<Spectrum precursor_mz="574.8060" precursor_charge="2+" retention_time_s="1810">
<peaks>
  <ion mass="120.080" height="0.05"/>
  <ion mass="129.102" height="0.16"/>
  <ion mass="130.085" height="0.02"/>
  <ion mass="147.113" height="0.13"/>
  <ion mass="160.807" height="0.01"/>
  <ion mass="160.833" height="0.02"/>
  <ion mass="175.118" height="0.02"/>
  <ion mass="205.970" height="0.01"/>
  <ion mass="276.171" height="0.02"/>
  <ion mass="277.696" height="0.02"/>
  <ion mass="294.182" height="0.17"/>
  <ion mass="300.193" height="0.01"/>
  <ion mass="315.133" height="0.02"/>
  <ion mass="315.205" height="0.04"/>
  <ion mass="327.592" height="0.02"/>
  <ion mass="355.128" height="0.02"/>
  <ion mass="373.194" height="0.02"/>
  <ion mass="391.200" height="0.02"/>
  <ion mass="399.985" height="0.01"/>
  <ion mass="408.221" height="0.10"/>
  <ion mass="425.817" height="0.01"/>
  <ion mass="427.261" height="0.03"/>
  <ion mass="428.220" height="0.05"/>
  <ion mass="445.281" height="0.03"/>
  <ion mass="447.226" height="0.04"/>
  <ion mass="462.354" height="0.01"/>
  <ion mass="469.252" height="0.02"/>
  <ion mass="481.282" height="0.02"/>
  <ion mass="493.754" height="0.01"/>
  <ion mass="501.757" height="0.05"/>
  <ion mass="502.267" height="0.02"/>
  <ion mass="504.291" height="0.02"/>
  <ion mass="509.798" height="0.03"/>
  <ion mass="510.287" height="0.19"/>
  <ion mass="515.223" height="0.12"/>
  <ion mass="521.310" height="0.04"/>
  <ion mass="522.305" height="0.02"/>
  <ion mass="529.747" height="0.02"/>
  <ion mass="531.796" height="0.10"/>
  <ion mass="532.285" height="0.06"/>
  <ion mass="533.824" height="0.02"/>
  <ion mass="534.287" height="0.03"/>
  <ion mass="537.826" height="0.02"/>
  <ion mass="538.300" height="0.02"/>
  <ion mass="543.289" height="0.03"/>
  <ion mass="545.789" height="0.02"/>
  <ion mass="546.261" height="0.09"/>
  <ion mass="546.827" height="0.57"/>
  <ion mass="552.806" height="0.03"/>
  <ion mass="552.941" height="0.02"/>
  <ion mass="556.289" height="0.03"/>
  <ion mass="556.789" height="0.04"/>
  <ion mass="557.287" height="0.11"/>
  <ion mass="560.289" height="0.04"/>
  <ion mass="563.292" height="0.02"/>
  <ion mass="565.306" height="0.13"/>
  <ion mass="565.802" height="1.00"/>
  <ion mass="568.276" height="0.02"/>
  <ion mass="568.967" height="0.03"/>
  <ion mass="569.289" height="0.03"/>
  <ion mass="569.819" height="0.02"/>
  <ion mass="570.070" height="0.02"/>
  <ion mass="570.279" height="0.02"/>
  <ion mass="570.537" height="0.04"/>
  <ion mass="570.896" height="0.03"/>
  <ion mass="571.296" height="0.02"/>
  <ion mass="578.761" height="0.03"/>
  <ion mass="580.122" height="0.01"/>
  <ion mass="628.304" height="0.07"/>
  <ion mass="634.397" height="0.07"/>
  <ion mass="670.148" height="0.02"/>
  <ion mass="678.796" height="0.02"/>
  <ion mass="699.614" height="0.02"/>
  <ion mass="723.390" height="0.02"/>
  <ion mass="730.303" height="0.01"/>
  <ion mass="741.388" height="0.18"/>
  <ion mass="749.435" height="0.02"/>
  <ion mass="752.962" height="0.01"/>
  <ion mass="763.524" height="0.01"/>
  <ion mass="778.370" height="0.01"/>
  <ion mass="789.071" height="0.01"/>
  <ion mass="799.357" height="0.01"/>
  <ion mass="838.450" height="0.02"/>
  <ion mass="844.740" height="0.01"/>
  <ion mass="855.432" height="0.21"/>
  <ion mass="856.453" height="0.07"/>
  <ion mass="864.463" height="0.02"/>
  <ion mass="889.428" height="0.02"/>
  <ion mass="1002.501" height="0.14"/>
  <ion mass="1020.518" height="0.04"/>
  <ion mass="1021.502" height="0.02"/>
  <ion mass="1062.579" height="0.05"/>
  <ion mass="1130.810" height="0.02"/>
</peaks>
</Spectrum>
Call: ERNDIINFK (0.99)
Monoisotopic mass: 1147.5986 Da; Error: -1.0 ppm; Observed mass: 1147.597 Da; Residues the ladder does not order: R2-D4
Annotation:
| m/z | ion |
|---|---|
| 120.080 | imm. F |
| 129.102 | y1-H2O |
| 130.085 | y1-NH3 |
| 147.113 | y1 |
| 276.171 | y2-H2O |
| 294.182 | y2 |
| 391.200 | y3-NH3 |
| 408.221 | y3 |
| 428.220 | b7²⁺ |
| 501.757 | b8²⁺ |
| 510.287 | y8²⁺ |
| 515.223 | b4 |
| 521.310 | y4 |
| 565.802 | p-H2O²⁺ |
| 628.304 | b5 |
| 634.397 | y5 |
| 741.388 | b6 |
| 855.432 | b7 |
| 1002.501 | b8 |

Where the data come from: The sample: run type: standard. Peptide fragmentation: HCD. Material: synthetic peptides.